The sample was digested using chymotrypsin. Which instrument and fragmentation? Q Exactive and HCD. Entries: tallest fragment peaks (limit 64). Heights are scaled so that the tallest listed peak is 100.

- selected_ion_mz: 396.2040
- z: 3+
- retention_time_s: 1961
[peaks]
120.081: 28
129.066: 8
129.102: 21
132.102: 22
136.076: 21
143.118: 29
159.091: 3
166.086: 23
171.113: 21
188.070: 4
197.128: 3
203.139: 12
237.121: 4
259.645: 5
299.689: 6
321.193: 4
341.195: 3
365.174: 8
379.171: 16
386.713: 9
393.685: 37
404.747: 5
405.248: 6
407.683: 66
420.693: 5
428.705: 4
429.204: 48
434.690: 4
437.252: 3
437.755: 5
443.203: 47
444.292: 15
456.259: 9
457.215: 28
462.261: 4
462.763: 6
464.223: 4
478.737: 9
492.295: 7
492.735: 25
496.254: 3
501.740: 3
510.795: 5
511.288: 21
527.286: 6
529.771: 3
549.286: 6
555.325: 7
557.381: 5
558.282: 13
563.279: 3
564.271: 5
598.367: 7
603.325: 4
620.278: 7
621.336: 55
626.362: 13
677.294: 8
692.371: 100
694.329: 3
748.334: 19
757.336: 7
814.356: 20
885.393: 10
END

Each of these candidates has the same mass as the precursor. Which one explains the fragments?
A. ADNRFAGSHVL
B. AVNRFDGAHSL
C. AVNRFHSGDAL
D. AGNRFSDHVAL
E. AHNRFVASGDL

AGNRFSDHVAL, choice D.

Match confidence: 99%
Peak annotations: 443.203 [b8++], 120.081 [imm(F)], 492.735 [b9++], 132.102 [y1], 748.334 [b7], 558.282 [y10++], 203.139 [y2], 885.393 [b8], 129.066 [b2], 434.690 [b8-NH3++], 529.771 [y9++]